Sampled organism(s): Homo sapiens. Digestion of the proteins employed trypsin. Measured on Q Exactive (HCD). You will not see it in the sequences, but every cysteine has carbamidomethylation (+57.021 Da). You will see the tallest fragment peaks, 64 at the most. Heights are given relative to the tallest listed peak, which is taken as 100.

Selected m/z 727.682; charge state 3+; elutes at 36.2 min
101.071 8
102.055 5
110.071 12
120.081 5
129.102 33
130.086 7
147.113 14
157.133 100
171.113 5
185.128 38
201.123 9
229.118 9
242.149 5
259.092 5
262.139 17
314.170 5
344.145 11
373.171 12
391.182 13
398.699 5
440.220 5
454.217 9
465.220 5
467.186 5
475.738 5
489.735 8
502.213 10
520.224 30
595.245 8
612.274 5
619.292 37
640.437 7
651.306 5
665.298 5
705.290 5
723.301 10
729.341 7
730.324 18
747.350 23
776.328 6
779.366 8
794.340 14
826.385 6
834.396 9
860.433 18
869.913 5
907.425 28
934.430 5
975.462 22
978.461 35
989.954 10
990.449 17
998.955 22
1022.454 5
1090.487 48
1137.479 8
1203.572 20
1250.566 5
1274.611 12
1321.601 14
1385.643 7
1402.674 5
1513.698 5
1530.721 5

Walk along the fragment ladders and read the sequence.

The precursor, m/z 727.682 with charge state 3+, has neutral mass 2180.024 Da.

Here is the y series, read from the C-terminus and starting from water plus a proton (19.018):
y1 147.113: +128.095 = K
y2 262.139: +115.026 = D
y3 391.182: +129.043 = E
y4 520.224: +129.042 = E
y5 619.292: +99.068 = V
y6 747.350: +128.058 = Q
y7 860.433: +113.083 = L/I
y8 975.462: +115.029 = D
y9 1090.487: +115.025 = D
y10 1203.572: +113.085 = L/I
y11 1274.611: +71.039 = A
y12 1402.674: +128.063 = Q
y13 1530.721: +128.047 = Q
From: last y ion; to: whole peptide (MH+); difference: 650.31 = an open gap

b ladder, starting at 1.007 for a proton, read from the N-terminus:
b2 185.128: +184.121 = a mass that would fit A + L/I
b3 314.170: +129.042 = tentatively E
b ion 651.306: +337.136 = an open gap
b ion 779.366: +128.060 = Q
b ion 907.425: +128.059 = Q
b ion 978.461: +71.036 = A
b ion 1321.601: +343.140 = an open gap

Together the steps give (184.121 Da)(129.042 Da)(337.136 Da)QQALDDLQVEEDK, with each open stretch written as its mass. L = Leu or Ile.

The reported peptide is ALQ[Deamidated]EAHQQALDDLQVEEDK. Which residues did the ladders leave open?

- AL: calculated 184.121, observed 184.121
- Q[Deamidated]: calculated 129.043, observed 129.042
- EAH: calculated 337.139, observed 337.136
The whole peptide comes to 2180.023 Da, against 2180.024 measured.

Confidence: 0.99
What each peak is: 157.133 -> a2; 1090.487 -> y9; 185.128 -> b2; 619.292 -> y5; 978.461 -> b9; 129.102 -> y1-H2O; 520.224 -> y4; 907.425 -> b8; 747.350 -> y6; 998.955 -> y17^2; 975.462 -> y8; 1203.572 -> y10; 730.324 -> y6-NH3; 860.433 -> y7; 262.139 -> y2; 990.449 -> y17-NH3^2; 1321.601 -> b12; 147.113 -> y1; 391.182 -> y3; 1274.611 -> y11; 110.071 -> immonium H; 373.171 -> y3-H2O; 344.145 -> int. LDD; 989.954 -> y17-H2O^2; 502.213 -> y4-H2O; 201.123 -> int. LD-CO; 454.217 -> b8^2; 834.396 -> y14^2; 229.118 -> int. LD; 489.735 -> b9^2; 101.071 -> immonium Q; 779.366 -> b7; 729.341 -> y6-H2O; 130.086 -> y1-NH3; 1385.643 -> y12-NH3; 465.220 -> int. AHQQ; 102.055 -> immonium E; 651.306 -> b6; 934.430 -> y16^2; 467.186 -> int. Q[Deamidated]EAH; 1402.674 -> y12; 869.913 -> y15^2; 242.149 -> int. LQ; 259.092 -> int. Q[Deamidated]E; 1530.721 -> y13; 314.170 -> b3; 1513.698 -> y13-NH3